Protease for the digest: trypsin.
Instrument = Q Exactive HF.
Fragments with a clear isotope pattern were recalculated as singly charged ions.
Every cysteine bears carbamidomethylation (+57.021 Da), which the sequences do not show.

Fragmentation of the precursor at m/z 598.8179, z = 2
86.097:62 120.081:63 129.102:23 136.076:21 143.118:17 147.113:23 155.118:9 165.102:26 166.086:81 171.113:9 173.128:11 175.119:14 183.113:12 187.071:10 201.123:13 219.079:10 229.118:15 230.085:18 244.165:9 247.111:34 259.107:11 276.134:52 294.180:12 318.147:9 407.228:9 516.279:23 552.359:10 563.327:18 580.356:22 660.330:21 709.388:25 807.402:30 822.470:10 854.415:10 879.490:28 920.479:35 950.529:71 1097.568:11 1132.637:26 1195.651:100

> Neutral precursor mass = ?
1195.621 Da. Working: subtract the proton mass 1.00728 from the m/z, then multiply by 2.

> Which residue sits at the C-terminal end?
The residue is lysine (K).

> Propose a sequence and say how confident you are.
VM(+15.99)AGLSSLQFK
Reliability: 99%

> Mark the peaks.
147.113 y1+, 294.180 y2+, 709.388 y6+, 822.470 y7+, 879.490 y8+, 950.529 y9+, 1097.568 y10+, 247.111 b2+, 318.147 b3+, 129.102 y1-H2O+, 183.113 b2-CH4SO+, 86.097 immonium L/I, 120.081 immonium F

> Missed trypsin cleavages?
None were missed.